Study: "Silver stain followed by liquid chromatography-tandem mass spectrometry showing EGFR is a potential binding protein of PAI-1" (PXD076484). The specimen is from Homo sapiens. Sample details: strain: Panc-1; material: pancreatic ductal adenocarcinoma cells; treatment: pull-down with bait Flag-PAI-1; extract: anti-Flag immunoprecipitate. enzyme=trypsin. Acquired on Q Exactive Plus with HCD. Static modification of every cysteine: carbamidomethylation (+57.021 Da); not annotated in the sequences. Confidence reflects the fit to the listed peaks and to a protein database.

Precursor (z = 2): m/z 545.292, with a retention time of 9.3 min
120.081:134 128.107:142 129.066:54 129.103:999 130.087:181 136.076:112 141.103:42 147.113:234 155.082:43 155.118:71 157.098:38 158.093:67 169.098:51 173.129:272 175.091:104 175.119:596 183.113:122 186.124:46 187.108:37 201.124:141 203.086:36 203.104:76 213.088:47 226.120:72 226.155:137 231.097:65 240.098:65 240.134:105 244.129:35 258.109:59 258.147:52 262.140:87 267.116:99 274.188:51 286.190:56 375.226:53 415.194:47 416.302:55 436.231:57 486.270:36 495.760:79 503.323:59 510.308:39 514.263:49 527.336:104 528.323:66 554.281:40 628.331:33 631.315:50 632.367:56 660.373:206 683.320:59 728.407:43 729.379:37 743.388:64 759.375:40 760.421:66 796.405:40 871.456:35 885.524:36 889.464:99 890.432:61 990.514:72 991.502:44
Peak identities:
m/z 147.113: y1
m/z 262.140: y2
m/z 375.226: y3
m/z 503.323: y4
m/z 632.367: y5
m/z 760.421: y6
m/z 889.464: y7
m/z 990.514: y8
m/z 495.760: y8(2+)
m/z 201.124: b2
m/z 129.103: y1-H2O
m/z 130.087: y1-NH3
m/z 244.129: y2-H2O
m/z 871.456: y7-H2O
m/z 436.231: y7-H2O(2+)
m/z 183.113: b2-H2O
m/z 173.129: a2
Potential peptides:
1. VTEQEKIDK (99%)
Modifications: none | Formula: C46H80N12O18 | Matched intensity: 42% | Cleavages seen: 8 of 8 | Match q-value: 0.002 | Protein: Alpha-enolase (ENO1, P06733) | Location: 84-92 | Protein's organism: Homo sapiens | Peptide ends: one end was not made by the enzyme